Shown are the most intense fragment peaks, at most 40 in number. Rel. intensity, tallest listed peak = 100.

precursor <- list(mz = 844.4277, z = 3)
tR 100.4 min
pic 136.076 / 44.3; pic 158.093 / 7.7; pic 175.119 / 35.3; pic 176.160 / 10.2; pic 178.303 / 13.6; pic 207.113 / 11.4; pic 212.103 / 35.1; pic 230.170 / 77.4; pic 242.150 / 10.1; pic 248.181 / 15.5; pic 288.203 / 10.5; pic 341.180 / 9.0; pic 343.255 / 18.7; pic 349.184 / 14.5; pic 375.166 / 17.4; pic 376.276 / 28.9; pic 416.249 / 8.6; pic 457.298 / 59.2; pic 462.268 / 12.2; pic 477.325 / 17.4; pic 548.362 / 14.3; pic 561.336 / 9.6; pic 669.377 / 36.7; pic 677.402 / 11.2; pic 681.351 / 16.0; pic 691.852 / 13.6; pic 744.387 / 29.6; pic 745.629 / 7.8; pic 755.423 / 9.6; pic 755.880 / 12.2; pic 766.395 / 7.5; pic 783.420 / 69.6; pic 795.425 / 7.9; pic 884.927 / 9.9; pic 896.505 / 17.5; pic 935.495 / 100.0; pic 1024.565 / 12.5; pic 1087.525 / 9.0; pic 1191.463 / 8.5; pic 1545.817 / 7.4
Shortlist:
1. (tmt)-LNPDNLQGGDDLDPNYVLSSR: secure, 99%
Modifications: a TMT 6/10/11-plex tag on the N-terminus; Elemental formula: C105[13C]4H172N29[15N]O39; Theoretical neutral mass: 2530.2502 Da; Mass error: +4.4 ppm; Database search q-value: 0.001; Protein's organism: Mus musculus; Specificity: one end was not made by the enzyme; Order taken from the database: P3-D4, G8-D13, P14-Y16
Annotated peaks:
y8 935.495
whole tag 230.170
b5 783.420
b2 457.298
immonium Y 136.076
b4 669.377
y1 175.119
internal NP 212.103
b1 343.255
b6 896.505
internal PNY 375.166
y3 349.184
b7 1024.565
y4 462.268
internal LQ 242.150
a5 755.423
y5 561.336
y1-NH3 158.093
b5-NH3 766.395

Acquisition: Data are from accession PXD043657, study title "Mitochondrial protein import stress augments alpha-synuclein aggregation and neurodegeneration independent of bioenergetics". The biological material was derived from Mus musculus. Sample details: material: spinal cord, Triton X-100 insoluble fraction; extract: 0.5% Triton X-100 insoluble fraction. The digesting enzyme was trypsin. Analysis was carried out on Orbitrap Fusion Lumos.